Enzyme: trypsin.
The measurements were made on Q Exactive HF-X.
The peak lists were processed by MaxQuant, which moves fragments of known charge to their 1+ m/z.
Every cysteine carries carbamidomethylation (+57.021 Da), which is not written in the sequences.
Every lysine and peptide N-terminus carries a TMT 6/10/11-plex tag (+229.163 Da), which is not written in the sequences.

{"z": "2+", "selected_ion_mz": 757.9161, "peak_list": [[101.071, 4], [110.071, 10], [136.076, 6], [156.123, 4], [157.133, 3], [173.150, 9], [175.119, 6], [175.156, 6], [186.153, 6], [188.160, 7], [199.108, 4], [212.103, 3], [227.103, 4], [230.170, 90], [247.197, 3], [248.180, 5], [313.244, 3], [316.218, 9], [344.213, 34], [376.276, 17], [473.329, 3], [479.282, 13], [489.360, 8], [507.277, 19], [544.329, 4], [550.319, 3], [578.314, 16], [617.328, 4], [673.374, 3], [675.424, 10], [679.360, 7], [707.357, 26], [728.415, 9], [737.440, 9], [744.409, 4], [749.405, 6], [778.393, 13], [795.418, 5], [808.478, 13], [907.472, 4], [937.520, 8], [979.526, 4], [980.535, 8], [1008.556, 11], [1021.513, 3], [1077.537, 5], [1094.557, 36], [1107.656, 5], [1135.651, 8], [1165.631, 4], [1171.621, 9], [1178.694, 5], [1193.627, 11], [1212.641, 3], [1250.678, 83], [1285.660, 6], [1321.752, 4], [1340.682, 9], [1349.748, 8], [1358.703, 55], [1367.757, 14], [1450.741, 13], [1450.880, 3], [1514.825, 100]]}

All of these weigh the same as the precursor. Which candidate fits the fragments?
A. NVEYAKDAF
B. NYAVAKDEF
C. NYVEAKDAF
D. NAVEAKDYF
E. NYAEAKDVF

E
Matched b and y ions by option: 3 for A, 7 for B, 5 for C, 3 for D and 13 for E.

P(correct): 99%
Peak identities:
imm. Y	136.076
intact tag	230.170
a(1)	316.218
b(1)	344.213
a(2)	479.282
b(2)	507.277
int AKD	544.329
a(3)	550.319
b(3)	578.314
b(7)-NH3^2	617.328
int EAKD	673.374
a(4)	679.360
b(4)	707.357
y(4)	737.440
precursor-NH3^2	749.405
b(5)	778.393
y(5)	808.478
y(6)	937.520
y(7)	1008.556
a(6)	1107.656
b(6)	1135.651
y(8)	1171.621
b(7)	1250.678
a(8)	1321.752
b(8)	1349.748
precursor	1514.825